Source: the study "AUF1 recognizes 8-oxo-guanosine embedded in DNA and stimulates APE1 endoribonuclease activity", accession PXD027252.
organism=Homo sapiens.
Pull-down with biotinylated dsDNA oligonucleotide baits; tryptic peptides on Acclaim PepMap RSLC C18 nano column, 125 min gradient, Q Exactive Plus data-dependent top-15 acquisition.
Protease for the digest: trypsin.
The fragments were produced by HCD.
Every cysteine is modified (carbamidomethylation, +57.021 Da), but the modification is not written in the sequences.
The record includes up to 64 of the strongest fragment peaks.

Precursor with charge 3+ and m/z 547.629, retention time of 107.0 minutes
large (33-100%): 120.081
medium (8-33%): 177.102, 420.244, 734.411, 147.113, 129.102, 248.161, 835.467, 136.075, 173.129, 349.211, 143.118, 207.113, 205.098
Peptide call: GFQQISFVNSIATTK (0.90)
Modified residues: none
Elemental formula: C74H117N19O23
Theoretical neutral mass: 1639.8570 Da
Matched intensity: 78%
Backbone bonds with an ion: 6 of 14
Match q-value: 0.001
Order not fixed by the main ion series: G1-F2, Q3-V8, N9-I11
Peak identities: 120.081 = F immonium; 129.102 = y(1)-18; 147.113 = y(1); 177.102 = a(2); 205.098 = b(2); 248.161 = y(2); 349.211 = y(3); 420.244 = y(4); 734.411 = y(7)